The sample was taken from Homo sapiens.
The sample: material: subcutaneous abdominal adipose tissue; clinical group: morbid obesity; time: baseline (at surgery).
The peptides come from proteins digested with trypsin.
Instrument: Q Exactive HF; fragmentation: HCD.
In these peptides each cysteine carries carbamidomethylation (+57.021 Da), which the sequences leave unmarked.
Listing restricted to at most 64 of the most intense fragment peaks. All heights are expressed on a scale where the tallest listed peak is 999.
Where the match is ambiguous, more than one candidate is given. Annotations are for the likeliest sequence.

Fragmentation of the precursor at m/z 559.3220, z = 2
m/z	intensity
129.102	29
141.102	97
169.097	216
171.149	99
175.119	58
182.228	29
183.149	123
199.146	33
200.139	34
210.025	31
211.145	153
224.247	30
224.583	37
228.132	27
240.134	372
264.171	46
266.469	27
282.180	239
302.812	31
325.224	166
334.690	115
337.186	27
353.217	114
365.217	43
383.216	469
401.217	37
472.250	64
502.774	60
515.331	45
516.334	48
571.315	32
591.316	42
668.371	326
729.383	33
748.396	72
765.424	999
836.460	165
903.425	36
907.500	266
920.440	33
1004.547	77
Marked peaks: y1 +R 175.119, y3 +PE 401.217, y4 +A 472.250, y5 +V 571.315, y6 +P 668.371, y6++ 334.690, y7 +P 765.424, y7++ 383.216, y8 +A 836.460, y9 +A 907.500, y10 +P 1004.547, y10++ 502.774, b2 +LP 211.145, b3 +A 282.180, b4 +A 353.217, y7-NH3 748.396, b3-H2O 264.171, a2 183.149, a4 325.224, int(PA-CO) 141.102, int(PA) 169.097, int(PAA) 240.134, int(PAAP) 337.186, int(APPV) 365.217, int(PPVAPE) 591.316
Peptide matches:
* LPAAPPVAPER (99%)
Calculated monoisotopic mass: 1116.6291 Da | Share of listed intensity explained: 88% | From protein: Reticulon-4 (RTN4, Q9NQC3) | Position in protein: 94-104 | Taxon: Homo sapiens | Residues whose order the peaks leave open: P9-E10